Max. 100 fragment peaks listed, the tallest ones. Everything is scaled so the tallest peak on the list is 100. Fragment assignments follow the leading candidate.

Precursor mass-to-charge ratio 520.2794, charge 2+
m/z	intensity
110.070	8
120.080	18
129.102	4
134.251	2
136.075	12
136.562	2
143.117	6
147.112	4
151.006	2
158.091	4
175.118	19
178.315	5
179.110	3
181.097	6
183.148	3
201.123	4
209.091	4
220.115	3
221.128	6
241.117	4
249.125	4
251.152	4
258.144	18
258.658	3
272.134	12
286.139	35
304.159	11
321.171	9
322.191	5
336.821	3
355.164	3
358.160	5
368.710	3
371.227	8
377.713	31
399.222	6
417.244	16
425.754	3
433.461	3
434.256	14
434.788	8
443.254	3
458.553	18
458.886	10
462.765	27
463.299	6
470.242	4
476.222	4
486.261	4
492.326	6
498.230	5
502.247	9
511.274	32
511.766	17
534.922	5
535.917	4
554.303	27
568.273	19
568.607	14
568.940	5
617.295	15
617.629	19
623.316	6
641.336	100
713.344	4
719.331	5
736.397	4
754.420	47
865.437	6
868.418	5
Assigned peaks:
y5+: 641.336
y6+: 754.420
b3+: 286.139
p-H2O++: 511.274
y6++: 377.713
y4+: 554.303
y8++: 462.765
y1+: 175.118
a3+: 258.144
p-NH3++: 511.766
y3+: 417.244
y7++: 434.256
y2+: 304.159
y5++: 321.171
imm(H): 110.070
a4+: 371.227
b4+: 399.222
b8+: 865.437
b6+: 623.316
b7+: 736.397
int(LS): 201.123
b5+: 486.261
y1-NH3+: 158.091
Candidate peptides:
1. N[Deamidated]GLLSHIER | 0.99
Elemental formula: C44H74N14O15
Backbone bonds with an ion: 8 of 8

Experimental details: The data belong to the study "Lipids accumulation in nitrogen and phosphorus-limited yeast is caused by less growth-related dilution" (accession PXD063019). Organisms in this study: Yarrowia lipolytica and Rhodotorula toruloides. The proteins had been digested by trypsin. For these spectra the fragmentation method was HCD.